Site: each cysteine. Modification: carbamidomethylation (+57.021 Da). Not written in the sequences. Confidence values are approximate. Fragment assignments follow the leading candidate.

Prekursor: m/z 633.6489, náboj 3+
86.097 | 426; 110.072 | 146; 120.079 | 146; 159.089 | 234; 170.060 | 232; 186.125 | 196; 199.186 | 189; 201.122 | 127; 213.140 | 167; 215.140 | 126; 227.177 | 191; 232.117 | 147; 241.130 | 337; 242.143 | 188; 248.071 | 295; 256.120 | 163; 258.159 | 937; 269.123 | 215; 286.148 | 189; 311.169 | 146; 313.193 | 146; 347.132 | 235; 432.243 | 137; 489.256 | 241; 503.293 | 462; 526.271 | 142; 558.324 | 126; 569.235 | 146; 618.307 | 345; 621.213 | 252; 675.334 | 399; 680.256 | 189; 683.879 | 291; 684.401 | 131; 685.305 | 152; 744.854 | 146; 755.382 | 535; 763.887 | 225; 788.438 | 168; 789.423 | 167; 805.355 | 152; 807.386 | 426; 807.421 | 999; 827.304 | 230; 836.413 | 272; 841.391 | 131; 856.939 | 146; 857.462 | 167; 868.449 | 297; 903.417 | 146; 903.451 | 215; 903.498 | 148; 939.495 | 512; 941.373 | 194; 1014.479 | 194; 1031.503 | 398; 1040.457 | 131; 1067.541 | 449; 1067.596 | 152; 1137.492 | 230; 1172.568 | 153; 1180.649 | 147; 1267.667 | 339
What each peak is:
- 86.10: immonium L/I
- 110.07: immonium H
- 159.09: a1
- 201.12: internal SL
- 248.07: internal SC
- 258.16: a2
- 503.29: y5
- 683.88: y13²⁺
- 755.38: y7
- 763.89: y14²⁺
- 807.42: y15²⁺
- 856.94: y16²⁺
- 868.45: y8
- 939.50: y9
- 1014.48: b9-NH3
- 1031.50: b9
- 1067.54: y10
- 1180.65: y11
- 1267.67: y12
Proposed sequence: WVSCVSLQALHDALSGR
How sure: 0.99
Also possible: nothing close
Chemical formula: C82H131N25O25S
Theoretical neutral mass: 1897.9469 Da
Bonds covered: 11 of 16
Source protein: Protein argonaute-2 (AGO2, Q9UKV8)
Protein positions: 134-150
Observed mass: 1897.925 Da
Stretches of unproven order: H11-D12, A13-R17

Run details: The biological source of the sample is Homo sapiens. The sample: material: induced pluripotent stem cells; strain: 32R1-P32. Digestion protease: trypsin. Instrument for these spectra: TripleTOF 5600.